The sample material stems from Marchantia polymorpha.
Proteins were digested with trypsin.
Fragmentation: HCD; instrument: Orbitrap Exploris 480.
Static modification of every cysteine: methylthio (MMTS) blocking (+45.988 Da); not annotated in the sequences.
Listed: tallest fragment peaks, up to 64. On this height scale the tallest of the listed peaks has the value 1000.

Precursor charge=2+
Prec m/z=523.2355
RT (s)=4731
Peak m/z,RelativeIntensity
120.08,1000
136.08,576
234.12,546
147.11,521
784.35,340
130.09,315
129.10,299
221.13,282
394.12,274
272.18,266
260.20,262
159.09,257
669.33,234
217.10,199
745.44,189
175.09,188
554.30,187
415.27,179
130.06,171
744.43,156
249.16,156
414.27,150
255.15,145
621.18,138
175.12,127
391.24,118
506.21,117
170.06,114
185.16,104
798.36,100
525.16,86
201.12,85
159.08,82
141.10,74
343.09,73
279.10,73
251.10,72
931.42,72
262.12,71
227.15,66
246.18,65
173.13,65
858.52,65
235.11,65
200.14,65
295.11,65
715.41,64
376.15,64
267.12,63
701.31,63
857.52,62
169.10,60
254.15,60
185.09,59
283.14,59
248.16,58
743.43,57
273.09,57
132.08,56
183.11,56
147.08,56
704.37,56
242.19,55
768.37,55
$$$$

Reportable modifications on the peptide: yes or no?
No, none to report.

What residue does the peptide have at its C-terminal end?
Lysine [K].

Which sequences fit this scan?
NFDDYMLK
Est. probability: 0.99

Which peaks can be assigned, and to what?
[(120.08, "Imm-F"), (129.10, "y1-H2O"), (130.09, "y1-NH3"), (136.08, "Imm-Y"), (147.11, "y1"), (234.12, "a2"), (242.19, "y2-H2O"), (251.10, "DY-CO internal"), (260.20, "y2"), (262.12, "b2"), (267.12, "YM-CO internal"), (279.10, "DY internal"), (295.11, "YM internal"), (391.24, "y3"), (394.12, "DDY internal"), (525.16, "DDYM internal"), (554.30, "y4"), (669.33, "y5"), (784.35, "y6"), (931.42, "y7")]